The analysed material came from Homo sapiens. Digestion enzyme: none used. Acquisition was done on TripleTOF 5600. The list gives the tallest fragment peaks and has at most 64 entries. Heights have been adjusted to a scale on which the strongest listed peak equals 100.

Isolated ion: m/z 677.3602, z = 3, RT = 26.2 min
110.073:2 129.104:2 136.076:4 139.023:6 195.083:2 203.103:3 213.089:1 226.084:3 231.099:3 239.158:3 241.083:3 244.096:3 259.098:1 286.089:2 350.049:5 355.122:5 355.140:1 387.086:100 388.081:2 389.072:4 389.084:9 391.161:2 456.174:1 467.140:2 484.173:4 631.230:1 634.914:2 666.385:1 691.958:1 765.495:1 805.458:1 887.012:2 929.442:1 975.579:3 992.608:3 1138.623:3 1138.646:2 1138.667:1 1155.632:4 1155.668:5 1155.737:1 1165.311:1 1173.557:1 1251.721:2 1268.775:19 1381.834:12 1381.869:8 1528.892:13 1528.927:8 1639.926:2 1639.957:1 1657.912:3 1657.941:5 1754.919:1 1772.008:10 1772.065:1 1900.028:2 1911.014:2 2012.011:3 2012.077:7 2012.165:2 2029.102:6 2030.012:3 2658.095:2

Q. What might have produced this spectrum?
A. EENEFILYAVRKSIYR
Match probability: 0.99
Runners-up: -

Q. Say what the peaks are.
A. y5 (666.39) | y8 +AVR (992.61) | y9 +Y (1155.67) | y10 +L (1268.78) | y11 +I (1381.83) | y12 +F (1528.89) | y13 +E (1657.94) | y14 +N (1772.01) | b2 +EE (259.10) | y6-NH3 (805.46) | y8-NH3 (975.58) | y9-NH3 (1138.65) | y10-NH3 (1251.72) | y13-H2O (1639.93) | y14-NH3 (1754.92) | b2-H2O (241.08) | b3-H2O (355.12) | b4-H2O (484.17) | b5-H2O (631.23) | a2 (231.10) | int NEF (391.16) | Imm-Y (136.08)

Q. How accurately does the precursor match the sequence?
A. The calculated m/z comes out at 677.3617, for an error of -2.2 ppm.

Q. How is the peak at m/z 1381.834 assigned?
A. At m/z 1381.834: y11, corresponding to the last 11 residues (ILYAVRKSIYR), charge 1+.